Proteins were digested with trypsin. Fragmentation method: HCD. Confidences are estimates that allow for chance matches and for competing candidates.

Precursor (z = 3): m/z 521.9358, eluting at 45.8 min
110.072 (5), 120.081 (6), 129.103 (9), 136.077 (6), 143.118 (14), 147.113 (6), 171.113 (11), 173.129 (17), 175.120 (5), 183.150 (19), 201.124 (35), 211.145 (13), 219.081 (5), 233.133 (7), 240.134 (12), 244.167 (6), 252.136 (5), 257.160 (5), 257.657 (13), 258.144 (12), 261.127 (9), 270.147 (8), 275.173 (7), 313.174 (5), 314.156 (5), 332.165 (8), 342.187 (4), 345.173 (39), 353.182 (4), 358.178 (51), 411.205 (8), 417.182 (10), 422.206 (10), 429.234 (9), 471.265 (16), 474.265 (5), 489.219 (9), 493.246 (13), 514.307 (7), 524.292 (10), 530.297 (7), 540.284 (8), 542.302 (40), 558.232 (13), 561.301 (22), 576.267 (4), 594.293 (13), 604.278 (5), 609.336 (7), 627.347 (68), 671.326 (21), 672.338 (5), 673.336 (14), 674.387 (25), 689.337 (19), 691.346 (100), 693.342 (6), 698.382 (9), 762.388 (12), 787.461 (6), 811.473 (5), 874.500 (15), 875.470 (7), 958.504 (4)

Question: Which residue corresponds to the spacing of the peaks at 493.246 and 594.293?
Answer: Here the gap is 101.047, a match for threonine (T) with its residue mass of 101.048.

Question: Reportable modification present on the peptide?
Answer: Modified: yes (oxidation on M6 and oxidation on M12).

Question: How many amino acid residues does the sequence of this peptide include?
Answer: It has 14 residues.

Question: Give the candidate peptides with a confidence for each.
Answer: ISMPIM[Oxidation]IAPTAM[Oxidation]QK
Estimated confidence: 99%

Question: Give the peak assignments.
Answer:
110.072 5 ?
120.081 6 ?
129.103 9 y1-H2O
136.077 6 ?
143.118 14 ?
147.113 6 y1
171.113 11 ?
173.129 17 a2
175.120 5 ?
183.150 19 int. PI-CO
201.124 35 b2
211.145 13 int. PI
219.081 5 int. SM
233.133 7 int. IM[Oxidation]-CO
240.134 12 ?
244.167 6 ?
252.136 5 int. APT-H2O
257.160 5 y2-H2O
257.657 13 ?
258.144 12 y2-NH3
261.127 9 int. IM[Oxidation]
270.147 8 int. APT
275.173 7 y2
313.174 5 ?
314.156 5 b3-H2O
332.165 8 b3
342.187 4 int. MPI
345.173 39 ?
353.182 4 ?
358.178 51 int. PIM[Oxidation]
411.205 8 b4-H2O
417.182 10 int. PTAM[Oxidation]
422.206 10 y3
429.234 9 y8-H2O 2+
471.265 16 int. PIM[Oxidation]I
474.265 5 ?
489.219 9 int. MPIM[Oxidation]
493.246 13 y4
514.307 7 a5
524.292 10 b5-H2O
530.297 7 y5-CH4SO
540.284 8 ?
542.302 40 b5
558.232 13 ?
561.301 22 ?
576.267 4 ?
594.293 13 y5
604.278 5 ?
609.336 7 ?
627.347 68 y6-CH4SO
671.326 21 b6-H2O
672.338 5 ?
673.336 14 y6-H2O
674.387 25 ?
689.337 19 b6
691.346 100 y6
693.342 6 ?
698.382 9 y7-CH4SO
762.388 12 y7
787.461 6 ?
811.473 5 y8-CH4SO
874.500 15 ?
875.470 7 y8
958.504 4 y9-CH4SO
Likely co-fragmented peptide: GLSLLSGELR, charge 2, m/z 522.81; its peaks: b2 171.113, y1 175.120, y4 474.265, y5 561.301, y6 674.387, y8 874.500